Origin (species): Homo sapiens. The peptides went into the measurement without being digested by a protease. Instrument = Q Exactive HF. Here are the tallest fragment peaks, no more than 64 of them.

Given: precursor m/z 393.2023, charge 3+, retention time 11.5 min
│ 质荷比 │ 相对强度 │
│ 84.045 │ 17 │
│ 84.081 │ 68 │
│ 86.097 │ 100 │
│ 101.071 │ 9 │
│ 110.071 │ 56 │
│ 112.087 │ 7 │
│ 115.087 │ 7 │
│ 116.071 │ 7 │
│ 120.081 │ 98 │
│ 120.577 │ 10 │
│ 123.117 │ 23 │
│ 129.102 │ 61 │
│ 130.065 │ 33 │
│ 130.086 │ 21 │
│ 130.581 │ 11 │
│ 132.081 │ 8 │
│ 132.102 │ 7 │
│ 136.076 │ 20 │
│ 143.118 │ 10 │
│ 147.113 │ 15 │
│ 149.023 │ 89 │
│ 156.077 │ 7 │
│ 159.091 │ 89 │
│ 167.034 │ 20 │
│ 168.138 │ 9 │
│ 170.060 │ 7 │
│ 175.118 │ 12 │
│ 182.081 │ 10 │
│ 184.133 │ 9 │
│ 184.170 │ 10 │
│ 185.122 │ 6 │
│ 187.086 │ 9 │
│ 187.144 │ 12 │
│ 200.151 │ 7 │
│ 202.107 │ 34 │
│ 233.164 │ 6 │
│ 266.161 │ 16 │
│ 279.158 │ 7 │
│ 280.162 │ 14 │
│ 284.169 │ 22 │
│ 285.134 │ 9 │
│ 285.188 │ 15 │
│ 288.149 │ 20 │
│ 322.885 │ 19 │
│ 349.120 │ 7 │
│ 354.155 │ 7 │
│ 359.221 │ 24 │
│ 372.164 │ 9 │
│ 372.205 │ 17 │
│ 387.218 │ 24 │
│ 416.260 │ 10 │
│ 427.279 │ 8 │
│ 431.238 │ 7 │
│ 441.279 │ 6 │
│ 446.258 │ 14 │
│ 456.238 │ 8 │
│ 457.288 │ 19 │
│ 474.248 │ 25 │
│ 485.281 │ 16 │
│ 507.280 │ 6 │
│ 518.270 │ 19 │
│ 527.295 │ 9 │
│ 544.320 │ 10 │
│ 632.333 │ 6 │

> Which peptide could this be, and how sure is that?
1) RMVSWSFHK: near certain, 99%

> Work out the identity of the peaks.
y1 at 147.113, y2 at 284.169, y3 at 431.238, y4 at 518.270, b2 at 288.149, b3 at 387.218, b4 at 474.248, y1-18 at 129.102, y1-17 at 130.086, y2-18 at 266.161, b4-18 at 456.238, a3 at 359.221, int. SFH-18 at 354.155, int. SFH at 372.164, K-17 immonium at 84.081, H immonium at 110.071, R-17 immonium at 112.087, F immonium at 120.081, W immonium at 159.091

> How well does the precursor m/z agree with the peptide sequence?
The error is -1.0 ppm relative to the theoretical m/z of 393.2027.